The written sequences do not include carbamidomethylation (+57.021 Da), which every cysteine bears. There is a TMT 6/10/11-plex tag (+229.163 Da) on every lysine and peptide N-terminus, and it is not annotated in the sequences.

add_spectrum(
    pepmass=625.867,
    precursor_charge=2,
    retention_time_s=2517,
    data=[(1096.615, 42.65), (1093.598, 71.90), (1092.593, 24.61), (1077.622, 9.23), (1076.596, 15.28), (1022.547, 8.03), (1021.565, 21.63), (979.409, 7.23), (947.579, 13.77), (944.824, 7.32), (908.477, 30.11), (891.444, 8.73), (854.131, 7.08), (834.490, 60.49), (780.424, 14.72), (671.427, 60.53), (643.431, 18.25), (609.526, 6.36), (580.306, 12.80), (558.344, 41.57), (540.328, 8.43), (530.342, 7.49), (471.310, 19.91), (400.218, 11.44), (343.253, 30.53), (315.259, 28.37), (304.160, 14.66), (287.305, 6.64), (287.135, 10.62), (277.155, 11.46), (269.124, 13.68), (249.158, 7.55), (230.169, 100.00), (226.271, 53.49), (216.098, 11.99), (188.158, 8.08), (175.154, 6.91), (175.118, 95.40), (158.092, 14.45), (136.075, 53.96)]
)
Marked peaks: 175.118 y1 +R; 304.160 y2 +E; 580.306 y4 +YL; 780.424 y6 +SI; 908.477 y7 +Q; 343.253 b1 +I; 471.310 b2 +Q; 558.344 b3 +S; 671.427 b4 +I; 834.490 b5 +Y; 947.579 b6 +L; 158.092 y1-NH3; 287.135 y2-NH3; 400.218 y3-NH3; 540.328 b3-H2O; 315.259 a1; 643.431 a4; 216.098 internal QS; 249.158 internal IY-CO; 277.155 internal IY; 136.075 imm Y; 230.169 whole tag
Best hit: IQSIYLER (almost certain)
PTMs: only the fixed ones
Formula: C54[13C]4H96N13[15N]O16
Calculated mass: 1249.7233 Da
Share of listed intensity explained: 67%
Backbone bonds with an ion: 7 of 7
Protein match: U3 small nucleolar RNA-associated protein 18 homolog (UTP18, Q9Y5J1)
Position in protein: 288-295
Organism: Homo sapiens

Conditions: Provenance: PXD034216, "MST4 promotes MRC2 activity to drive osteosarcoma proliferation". The specimen is from Homo sapiens. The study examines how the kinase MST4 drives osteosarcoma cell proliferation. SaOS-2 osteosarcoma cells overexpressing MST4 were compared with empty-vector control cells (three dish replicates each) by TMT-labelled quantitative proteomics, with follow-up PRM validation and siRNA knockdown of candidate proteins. Digest: trypsin. The mass spectrometer used was Orbitrap Fusion, with HCD as the fragmentation method.